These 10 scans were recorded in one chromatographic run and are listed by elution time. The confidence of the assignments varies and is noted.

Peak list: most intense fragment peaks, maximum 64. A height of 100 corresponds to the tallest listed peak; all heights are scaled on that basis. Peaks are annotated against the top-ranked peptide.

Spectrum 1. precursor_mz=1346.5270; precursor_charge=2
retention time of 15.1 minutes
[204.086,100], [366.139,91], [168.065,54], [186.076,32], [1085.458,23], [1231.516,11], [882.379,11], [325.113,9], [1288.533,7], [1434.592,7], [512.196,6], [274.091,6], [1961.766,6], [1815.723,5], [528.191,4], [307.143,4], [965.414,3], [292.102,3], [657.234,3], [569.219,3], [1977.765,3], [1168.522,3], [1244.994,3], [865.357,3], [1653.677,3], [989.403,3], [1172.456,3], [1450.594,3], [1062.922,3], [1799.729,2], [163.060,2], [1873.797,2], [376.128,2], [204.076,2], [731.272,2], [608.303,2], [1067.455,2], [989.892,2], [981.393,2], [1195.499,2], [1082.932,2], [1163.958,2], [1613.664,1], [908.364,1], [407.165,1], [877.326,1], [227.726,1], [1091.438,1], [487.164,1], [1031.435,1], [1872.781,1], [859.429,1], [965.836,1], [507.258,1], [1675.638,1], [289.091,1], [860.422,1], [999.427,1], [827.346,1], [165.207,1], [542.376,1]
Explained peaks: 307.143 = y2 +C(+57.02)K; 507.258 = y4 +SL; 608.303 = y5 +T; 376.128 = b3 +C(+57.02)NT; 168.065 = HexNAc-2H2O; 186.076 = HexNAc-H2O; 204.086 = HexNAc; 366.139 = HexHexNAc; 512.196 = HexHexNAcFuc; 528.191 = Hex2HexNAc; 882.379 = Y0; 1085.458 = Y1; 1231.516 = Y1+Fuc; 1288.533 = Y2; 1434.592 = Y2+Fuc; 1450.594 = Y3
Shortlist:
1. C(+57.02)NTSLC(+57.02)K, glycosylated (about 1810 Da of glycan, composition uncertain), highly likely
Observed mass: 2691.039 Da

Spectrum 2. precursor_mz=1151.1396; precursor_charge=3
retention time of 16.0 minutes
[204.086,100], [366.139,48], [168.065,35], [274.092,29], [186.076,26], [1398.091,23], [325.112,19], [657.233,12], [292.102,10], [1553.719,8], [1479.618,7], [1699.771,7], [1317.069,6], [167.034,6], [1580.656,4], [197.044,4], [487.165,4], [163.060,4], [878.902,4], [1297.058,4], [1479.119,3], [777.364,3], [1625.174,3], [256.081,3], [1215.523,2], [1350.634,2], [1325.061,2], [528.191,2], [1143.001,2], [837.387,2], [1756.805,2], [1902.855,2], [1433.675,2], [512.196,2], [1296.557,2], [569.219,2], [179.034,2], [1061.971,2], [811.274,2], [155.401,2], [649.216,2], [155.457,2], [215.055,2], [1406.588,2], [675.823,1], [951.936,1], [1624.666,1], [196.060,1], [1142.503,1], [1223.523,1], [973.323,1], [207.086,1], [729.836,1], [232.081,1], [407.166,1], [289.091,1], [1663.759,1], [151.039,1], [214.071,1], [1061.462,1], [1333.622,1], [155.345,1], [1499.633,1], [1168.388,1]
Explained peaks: no assignments
Shortlist: unassigned
Observed mass: 3450.397 Da

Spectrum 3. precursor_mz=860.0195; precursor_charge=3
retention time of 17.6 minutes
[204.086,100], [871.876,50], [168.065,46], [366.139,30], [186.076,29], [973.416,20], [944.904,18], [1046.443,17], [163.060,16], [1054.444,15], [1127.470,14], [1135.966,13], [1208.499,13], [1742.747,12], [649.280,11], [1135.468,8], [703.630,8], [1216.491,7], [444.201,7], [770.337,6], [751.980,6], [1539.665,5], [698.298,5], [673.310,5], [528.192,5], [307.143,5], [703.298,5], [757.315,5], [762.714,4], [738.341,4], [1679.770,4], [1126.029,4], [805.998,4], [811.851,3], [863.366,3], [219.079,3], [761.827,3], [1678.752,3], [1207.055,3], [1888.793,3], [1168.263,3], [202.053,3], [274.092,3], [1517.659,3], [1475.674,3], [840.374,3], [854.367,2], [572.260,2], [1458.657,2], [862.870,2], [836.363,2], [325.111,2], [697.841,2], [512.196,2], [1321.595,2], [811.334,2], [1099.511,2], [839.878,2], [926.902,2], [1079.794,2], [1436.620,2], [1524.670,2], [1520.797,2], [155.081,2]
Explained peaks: 307.143 = y2 +C(+57.02)K; 444.201 = y3 +H; 572.260 = y4 +Q; 673.310 = y5 +T; 836.363 = y6 +Y; 1321.595 = y11; 219.079 = b2 +AM(+15.99); 1046.443 = y8-H2O; 155.081 = b2-CH4SO; 168.065 = HexNAc-2H2O; 186.076 = HexNAc-H2O; 204.086 = HexNAc; 366.139 = HexHexNAc; 512.196 = HexHexNAcFuc; 528.192 = Hex2HexNAc; 649.280 = Y2^3; 703.298 = Y3^3; 757.315 = Y4^3; 770.337 = Y0^2; 811.334 = Y5^3; 871.876 = Y1^2; 944.904 = Y1+Fuc^2; 973.416 = Y2^2; 1054.444 = Y3^2; 1135.468 = Y4^2; 1539.665 = Y0; 1742.747 = Y1; 1888.793 = Y1+Fuc; 703.630 = Y3^3 isotope; 1135.966 = Y4^2 isotope
Shortlist:
1. AM(+15.99)SGINN(+1038.38)YTQHC(+57.02)K, highly likely
Cleavages seen: 6 of 12
Observed mass: 2577.037 Da
Order not shown by the fragments: A1-M2, S3-N7, C12-K13

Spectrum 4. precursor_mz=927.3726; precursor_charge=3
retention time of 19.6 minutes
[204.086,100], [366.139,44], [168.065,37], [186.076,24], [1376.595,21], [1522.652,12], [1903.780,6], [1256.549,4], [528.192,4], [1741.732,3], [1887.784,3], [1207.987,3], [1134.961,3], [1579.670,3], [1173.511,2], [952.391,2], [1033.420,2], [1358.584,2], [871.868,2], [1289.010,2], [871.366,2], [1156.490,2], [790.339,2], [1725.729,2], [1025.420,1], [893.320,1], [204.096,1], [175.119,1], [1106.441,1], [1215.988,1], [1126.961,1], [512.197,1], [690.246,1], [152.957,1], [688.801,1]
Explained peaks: no assignments
Shortlist: none found
Observed mass: 2779.096 Da

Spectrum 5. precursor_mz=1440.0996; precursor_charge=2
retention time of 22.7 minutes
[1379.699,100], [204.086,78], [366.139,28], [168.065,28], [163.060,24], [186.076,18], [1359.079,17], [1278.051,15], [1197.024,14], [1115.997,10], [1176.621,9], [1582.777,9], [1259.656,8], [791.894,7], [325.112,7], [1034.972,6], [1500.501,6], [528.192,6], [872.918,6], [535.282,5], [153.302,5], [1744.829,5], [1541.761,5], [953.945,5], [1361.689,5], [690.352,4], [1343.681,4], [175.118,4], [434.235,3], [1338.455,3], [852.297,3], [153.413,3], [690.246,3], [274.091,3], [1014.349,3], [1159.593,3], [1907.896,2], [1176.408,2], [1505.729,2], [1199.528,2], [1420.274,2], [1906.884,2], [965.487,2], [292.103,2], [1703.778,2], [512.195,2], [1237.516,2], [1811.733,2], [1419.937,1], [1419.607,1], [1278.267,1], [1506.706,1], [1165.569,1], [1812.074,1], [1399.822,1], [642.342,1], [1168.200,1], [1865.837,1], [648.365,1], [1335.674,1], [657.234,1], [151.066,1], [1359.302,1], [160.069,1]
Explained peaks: 175.118 = y1 +R; 434.235 = y4 +SAT; 535.282 = y5 +T; 648.365 = y6 +I; 642.342 = b6; 168.065 = HexNAc-2H2O; 186.076 = HexNAc-H2O; 204.086 = HexNAc; 366.139 = HexHexNAc; 528.192 = Hex2HexNAc; 690.352 = Y1^2; 791.894 = Y2^2; 872.918 = Y3^2; 953.945 = Y4^2; 1034.972 = Y5^2; 1176.621 = Y0; 1379.699 = Y1; 1582.777 = Y2; 1744.829 = Y3; 1906.884 = Y4; 1907.896 = Y4 isotope
Shortlist:
1. LTAENITSATR plus an N-glycan near 1703 Da; its composition is open, highly likely
Observed mass: 2878.185 Da

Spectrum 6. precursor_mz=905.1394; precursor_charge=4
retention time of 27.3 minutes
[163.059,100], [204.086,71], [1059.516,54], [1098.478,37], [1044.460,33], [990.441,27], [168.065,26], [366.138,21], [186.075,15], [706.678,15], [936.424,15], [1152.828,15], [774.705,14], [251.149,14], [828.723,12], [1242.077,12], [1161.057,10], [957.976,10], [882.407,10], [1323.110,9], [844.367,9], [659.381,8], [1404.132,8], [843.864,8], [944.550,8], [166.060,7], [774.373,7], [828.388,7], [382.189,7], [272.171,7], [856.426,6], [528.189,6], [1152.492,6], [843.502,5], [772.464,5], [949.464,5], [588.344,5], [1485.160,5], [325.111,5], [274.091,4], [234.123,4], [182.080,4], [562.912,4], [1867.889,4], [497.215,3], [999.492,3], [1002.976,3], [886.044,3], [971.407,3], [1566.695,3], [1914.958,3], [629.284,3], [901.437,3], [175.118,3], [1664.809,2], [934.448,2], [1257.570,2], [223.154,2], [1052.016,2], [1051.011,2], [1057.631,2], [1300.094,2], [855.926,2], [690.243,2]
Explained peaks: 175.118 = y1 +R; 272.171 = y2 +P; 588.344 = y5 +TSK; 659.381 = y6 +A; 772.464 = y7 +L; 843.502 = y8 +A; 944.550 = y9 +T; 1057.631 = y10 +L; 1664.809 = y15; 901.437 = y16^2 +H; 251.149 = b2 +IH; 382.189 = b3 +M; 497.215 = b4 +D; 971.407 = b8; 223.154 = a2; 168.065 = HexNAc-2H2O; 186.075 = HexNAc-H2O; 204.086 = HexNAc; 366.138 = HexHexNAc; 528.189 = Hex2HexNAc; 706.678 = Y1^3; 774.373 = Y2^3; 828.388 = Y3^3; 882.407 = Y4^3; 936.424 = Y5^3; 957.976 = Y0^2; 1059.516 = Y1^2; 1161.057 = Y2^2; 1242.077 = Y3^2; 1323.110 = Y4^2; 1404.132 = Y5^2; 1914.958 = Y0; 774.705 = Y2^3 isotope; 828.723 = Y3^3 isotope
Shortlist:
1. IHMDC(+57.02)SN(+1702.58)LTALATSKPR, highly likely
Cleavages seen: 12 of 16
Observed mass: 3616.528 Da
Order not shown by the fragments: C5-N7, T13-K15

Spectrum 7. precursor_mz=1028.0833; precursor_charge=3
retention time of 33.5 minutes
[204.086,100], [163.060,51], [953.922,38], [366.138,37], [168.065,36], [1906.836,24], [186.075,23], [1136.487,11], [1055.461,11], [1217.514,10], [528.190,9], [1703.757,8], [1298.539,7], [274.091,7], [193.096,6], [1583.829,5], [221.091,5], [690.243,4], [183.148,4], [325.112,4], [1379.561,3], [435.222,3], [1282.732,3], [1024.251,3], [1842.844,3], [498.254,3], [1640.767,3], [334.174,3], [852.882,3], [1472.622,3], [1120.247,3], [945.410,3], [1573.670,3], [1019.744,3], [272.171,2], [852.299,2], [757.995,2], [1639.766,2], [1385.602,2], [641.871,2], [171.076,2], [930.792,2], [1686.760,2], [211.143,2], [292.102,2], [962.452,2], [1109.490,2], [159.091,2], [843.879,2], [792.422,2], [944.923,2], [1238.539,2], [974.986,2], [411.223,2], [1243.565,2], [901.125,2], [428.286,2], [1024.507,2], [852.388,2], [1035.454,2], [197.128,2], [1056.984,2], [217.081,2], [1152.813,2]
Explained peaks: 411.223 = y3 +TYK; 498.254 = y4 +S; 221.091 = b2 +GY; 334.174 = b3 +L; 435.222 = b4 +T; 193.096 = a2; 168.065 = HexNAc-2H2O; 186.075 = HexNAc-H2O; 204.086 = HexNAc; 366.138 = HexHexNAc; 528.190 = Hex2HexNAc; 757.995 = Y3^3; 852.388 = Y0^2; 953.922 = Y1^2; 1055.461 = Y2^2; 1136.487 = Y3^2; 1217.514 = Y4^2; 1298.539 = Y5^2; 1703.757 = Y0; 1906.836 = Y1; 852.882 = Y0^2 isotope
Shortlist:
1. GYLTSFEM(+15.99)FNSTYK with an N-glycan of about 1378 Da, composition not settled, highly likely
Observed mass: 3081.228 Da

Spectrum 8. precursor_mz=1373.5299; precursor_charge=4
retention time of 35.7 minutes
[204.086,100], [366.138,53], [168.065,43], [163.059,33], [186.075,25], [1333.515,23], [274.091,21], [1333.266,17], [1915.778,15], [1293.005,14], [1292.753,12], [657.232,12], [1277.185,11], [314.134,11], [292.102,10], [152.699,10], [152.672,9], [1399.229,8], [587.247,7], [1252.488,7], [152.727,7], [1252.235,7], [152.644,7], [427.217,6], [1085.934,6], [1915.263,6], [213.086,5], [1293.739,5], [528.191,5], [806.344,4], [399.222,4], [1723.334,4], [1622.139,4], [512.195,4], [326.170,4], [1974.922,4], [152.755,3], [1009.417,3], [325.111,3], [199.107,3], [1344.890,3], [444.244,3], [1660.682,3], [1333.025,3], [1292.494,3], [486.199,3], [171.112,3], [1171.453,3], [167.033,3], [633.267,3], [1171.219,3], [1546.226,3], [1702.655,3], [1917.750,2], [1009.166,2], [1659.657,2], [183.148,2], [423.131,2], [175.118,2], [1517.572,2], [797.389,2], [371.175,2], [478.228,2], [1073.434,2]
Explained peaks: no assignments
Shortlist: not identified
Observed mass: 5490.090 Da

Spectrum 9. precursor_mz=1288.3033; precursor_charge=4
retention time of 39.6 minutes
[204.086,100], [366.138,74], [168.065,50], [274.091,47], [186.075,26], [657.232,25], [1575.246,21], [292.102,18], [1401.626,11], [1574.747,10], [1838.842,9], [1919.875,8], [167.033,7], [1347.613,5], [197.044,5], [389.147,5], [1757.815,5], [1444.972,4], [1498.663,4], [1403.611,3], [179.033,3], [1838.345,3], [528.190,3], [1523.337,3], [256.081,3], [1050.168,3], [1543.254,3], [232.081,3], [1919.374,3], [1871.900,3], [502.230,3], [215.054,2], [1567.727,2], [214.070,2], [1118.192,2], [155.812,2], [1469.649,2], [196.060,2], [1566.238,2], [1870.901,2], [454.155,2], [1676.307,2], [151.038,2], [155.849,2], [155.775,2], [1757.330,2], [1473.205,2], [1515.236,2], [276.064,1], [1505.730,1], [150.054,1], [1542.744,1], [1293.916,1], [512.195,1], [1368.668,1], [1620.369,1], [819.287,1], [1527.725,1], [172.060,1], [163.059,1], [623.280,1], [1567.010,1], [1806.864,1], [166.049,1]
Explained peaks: 623.280 = y5; 389.147 = b3 +IC(+57.02)D; 502.230 = b4 +L; 1368.668 = b12; 1505.730 = b13 +H; 1870.901 = b16 +FFA; 168.065 = HexNAc-2H2O; 186.075 = HexNAc-H2O; 204.086 = HexNAc; 274.091 = NeuAc-H2O; 292.102 = NeuAc; 366.138 = HexHexNAc; 528.190 = Hex2HexNAc; 657.232 = HexHexNAcNeuAc; 1050.168 = Y1^3; 1473.205 = Y0^2; 1574.747 = Y1^2; 1838.345 = Y4^2; 1919.374 = Y5^2; 276.064 = internal C(+57.02)D; 1575.246 = Y1^2 isotope; 1838.842 = Y4^2 isotope; 1871.900 = b16 isotope; 1919.875 = Y5^2 isotope
Shortlist:
1. IC(+57.02)DLLVANNHFAHFFAPQNLTNM(+15.99)NK plus an N-glycan near 2205 Da; its composition is open, highly likely
Observed mass: 5149.184 Da

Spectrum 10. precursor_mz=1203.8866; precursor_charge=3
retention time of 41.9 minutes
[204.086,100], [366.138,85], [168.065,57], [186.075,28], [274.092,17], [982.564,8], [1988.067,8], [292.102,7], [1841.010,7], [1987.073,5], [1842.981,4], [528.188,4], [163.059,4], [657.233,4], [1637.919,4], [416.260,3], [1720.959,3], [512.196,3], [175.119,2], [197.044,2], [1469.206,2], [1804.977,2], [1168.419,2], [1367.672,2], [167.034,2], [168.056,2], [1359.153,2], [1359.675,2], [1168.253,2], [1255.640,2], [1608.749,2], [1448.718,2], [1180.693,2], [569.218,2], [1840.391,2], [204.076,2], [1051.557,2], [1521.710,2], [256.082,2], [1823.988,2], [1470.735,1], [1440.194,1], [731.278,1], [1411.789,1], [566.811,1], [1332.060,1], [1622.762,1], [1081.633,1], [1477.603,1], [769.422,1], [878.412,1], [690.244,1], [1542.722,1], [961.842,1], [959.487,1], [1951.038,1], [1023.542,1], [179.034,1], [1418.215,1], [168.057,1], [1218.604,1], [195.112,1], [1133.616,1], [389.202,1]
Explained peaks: 175.119 = y1 +R; 416.260 = y3 +QL; 982.564 = y8; 1081.633 = y9 +V; 1180.693 = y10 +V; 168.065 = HexNAc-2H2O; 186.075 = HexNAc-H2O; 204.086 = HexNAc; 366.138 = HexHexNAc; 512.196 = HexHexNAcFuc; 528.188 = Hex2HexNAc; 1637.919 = Y0; 1841.010 = Y1
Shortlist:
1. NLTEVVPQLLDQLR carrying about 1972 Da of N-glycan of unsettled composition, highly likely
Observed mass: 3608.638 Da

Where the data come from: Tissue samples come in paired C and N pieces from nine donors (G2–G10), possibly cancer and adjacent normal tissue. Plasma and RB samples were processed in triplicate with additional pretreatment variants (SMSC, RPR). The digest was prepared with trypsin. Precursors were fragmented using HCD.